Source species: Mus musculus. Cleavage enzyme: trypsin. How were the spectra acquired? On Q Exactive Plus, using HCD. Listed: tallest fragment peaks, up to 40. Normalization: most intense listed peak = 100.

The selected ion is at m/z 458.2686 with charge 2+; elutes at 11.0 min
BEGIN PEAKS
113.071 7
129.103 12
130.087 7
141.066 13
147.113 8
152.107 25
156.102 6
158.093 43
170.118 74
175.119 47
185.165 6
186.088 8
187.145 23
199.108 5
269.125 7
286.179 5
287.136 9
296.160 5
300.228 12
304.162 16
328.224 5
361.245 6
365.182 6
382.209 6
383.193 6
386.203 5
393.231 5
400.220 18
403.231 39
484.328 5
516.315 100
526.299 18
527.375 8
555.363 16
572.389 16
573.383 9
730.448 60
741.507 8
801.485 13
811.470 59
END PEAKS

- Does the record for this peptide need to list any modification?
  Yes, the peptide is modified: hydroxyisobutyrylation on K3.

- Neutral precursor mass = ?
  First m/z − 1.00728, then × 2: 914.523 Da.

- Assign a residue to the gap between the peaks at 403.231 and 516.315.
  Observed 113.084, residue mass 113.084, matched to leucine or isoleucine (L/I).

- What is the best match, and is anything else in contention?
  NAK[hydroxyisobutyryl]LVER [fairly confident, 90%]

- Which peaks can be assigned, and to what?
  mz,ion
158.093,a2
175.119,y1
186.088,b2
286.179,int. AK[hydroxyisobutyryl]
287.136,y2-NH3
300.228,int. K[hydroxyisobutyryl]L-CO
304.162,y2
328.224,int. K[hydroxyisobutyryl]L
382.209,b3-H2O
383.193,b3-NH3
386.203,y3-NH3
400.220,b3
403.231,y3
516.315,y4
730.448,y5
801.485,y6

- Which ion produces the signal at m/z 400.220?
  Ion: b3. m/z: 400.220. Corresponds to the first 3 residues (NAK), charge 1+.

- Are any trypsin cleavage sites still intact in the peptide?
  Missed cleavages: none.

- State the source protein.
  Rap1 GTPase-GDP dissociation stimulator 1 (Rap1gds1, E9Q912), residues 443 to 449 (not unique: other genes encoding it, 1).

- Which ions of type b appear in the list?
  b2 and b3.